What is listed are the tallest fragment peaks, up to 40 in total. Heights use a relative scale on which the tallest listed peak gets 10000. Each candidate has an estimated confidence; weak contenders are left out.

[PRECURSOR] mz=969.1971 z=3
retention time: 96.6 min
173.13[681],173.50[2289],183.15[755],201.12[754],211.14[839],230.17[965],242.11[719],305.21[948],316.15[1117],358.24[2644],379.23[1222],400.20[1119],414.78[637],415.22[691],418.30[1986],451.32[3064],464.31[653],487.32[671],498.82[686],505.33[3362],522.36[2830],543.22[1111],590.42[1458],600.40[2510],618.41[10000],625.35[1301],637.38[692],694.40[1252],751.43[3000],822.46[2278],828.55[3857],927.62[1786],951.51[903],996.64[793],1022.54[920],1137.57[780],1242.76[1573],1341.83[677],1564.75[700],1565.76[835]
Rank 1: (tmtpro)-LSIPLVSLDVPSGWDAEAGGDAK(tmtpro) [secure, 99%]
Modifications: a TMTpro tag on the N-terminus and a TMTpro tag on K23; Chemical formula: C118[13C]14H211N27[15N]4O41; Share of listed intensity explained: 84%; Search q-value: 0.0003; Observed mass: 2904.569 Da
Ion assignments: int. SI-CO = 173.13 | int. IP-CO = 183.15 | int. SI = 201.12 | int. IP = 211.14 | int. PSG = 242.11 | cleaved tag = 305.21 | int. SLD = 316.15 | int. VSLD = 415.22 | b1 = 418.30 | y1 = 451.32 | b2-H2O = 487.32 | b2 = 505.33 | y2 = 522.36 | int. PSGWD = 543.22 | a3 = 590.42 | b3-H2O = 600.40 | b3 = 618.41 | int. PLVSLD = 625.35 | y3 = 637.38 | y4 = 694.40 | y5 = 751.43 | y6 = 822.46 | b5 = 828.55 | b6 = 927.62 | y7 = 951.51 | b7-H2O = 996.64 | y8 = 1022.54 | y9 = 1137.57 | b9 = 1242.76 | b10 = 1341.83 | y13 = 1564.75 | y13 13C = 1565.76

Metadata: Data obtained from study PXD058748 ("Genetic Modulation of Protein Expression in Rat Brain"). The sample was sourced from Rattus norvegicus. Sample conditions: material: whole brain. The proteins had been digested by trypsin. Spectra were acquired by HCD fragmentation; the instrument was Orbitrap Fusion.